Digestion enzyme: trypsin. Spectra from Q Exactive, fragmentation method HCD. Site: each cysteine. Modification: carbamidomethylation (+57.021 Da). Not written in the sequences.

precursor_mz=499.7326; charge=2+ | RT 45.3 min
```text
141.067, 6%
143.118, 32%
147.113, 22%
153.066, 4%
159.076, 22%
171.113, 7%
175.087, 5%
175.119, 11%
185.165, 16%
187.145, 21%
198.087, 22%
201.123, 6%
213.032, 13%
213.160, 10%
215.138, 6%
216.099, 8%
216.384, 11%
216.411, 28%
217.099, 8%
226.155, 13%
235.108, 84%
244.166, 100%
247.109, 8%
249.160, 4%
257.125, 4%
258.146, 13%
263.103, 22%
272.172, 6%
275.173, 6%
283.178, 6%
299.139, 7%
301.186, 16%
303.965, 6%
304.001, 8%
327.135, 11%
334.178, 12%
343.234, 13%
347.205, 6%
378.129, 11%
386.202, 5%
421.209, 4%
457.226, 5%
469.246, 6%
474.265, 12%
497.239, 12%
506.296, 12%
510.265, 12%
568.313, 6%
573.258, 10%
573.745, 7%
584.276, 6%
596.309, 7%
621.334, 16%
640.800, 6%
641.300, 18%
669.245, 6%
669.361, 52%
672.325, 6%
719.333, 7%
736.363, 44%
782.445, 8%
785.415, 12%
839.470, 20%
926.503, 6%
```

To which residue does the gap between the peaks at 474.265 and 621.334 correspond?
For a gap of 147.069, the match is phenylalanine (F), with residue mass 147.068.

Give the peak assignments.
147.113 y1+ +K
275.173 y2+ +Q
474.265 y4+ +AQ
621.334 y5+ +F
736.363 y6+ +D
263.103 b2+ +DF
378.129 b3+ +D
258.146 y2-NH3+
386.202 y3-NH3+
719.333 y6-NH3+
235.108 a2+

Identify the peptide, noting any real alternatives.
DFDFAQQK
Chance of being right: 0.98

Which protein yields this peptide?
SURP and G-patch domain containing 2 (SUGP2, A0AAA9T8H1), residues 1037 to 1044.

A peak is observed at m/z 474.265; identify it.
m/z 474.265: y4+, the last 4 residues (AQQK), charge 1+.

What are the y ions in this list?
y1, y2, y4, y5 and y6.